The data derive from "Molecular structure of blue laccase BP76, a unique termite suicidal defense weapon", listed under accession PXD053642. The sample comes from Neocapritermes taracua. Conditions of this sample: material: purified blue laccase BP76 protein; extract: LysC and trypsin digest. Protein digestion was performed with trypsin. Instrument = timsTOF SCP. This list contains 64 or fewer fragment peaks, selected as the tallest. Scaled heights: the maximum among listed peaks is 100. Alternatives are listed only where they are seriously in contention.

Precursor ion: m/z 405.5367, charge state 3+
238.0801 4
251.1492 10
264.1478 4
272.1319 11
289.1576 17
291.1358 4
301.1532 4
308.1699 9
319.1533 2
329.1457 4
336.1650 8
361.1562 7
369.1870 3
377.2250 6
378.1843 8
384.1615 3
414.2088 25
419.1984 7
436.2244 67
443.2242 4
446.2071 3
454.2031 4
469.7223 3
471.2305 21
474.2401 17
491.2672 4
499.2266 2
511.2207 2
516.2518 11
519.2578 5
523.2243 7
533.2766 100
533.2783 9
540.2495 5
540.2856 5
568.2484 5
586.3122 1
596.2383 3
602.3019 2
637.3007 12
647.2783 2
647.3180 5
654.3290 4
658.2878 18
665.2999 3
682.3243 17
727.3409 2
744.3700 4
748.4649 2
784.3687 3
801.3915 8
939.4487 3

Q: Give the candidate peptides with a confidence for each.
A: YLHGPNPFNR 0.99

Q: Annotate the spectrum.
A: 251.1492 LH internal | 272.1319 y2-NH3 | 289.1576 y2 | 308.1699 LHG internal | 414.2088 b3 | 419.1984 y3-NH3 | 436.2244 y3 | 469.7223 y8++ | 471.2305 b4 | 516.2518 y4-NH3 | 533.2783 y4 | 647.3180 y5 | 654.3290 a6 | 665.2999 b6-NH3 | 682.3243 b6 | 727.3409 y6-NH3 | 744.3700 y6 | 784.3687 y7-NH3 | 801.3915 y7

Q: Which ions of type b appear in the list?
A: b3, b4 and b6.

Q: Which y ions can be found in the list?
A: y2, y3, y4, y5, y6, y7 and y8.

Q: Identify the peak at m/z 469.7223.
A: m/z 469.7223 represents y8++, namely the last 8 residues (HGPNPFNR), charge 2+.

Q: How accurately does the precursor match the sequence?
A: Calculated m/z: 405.5404; error: -9.0 ppm.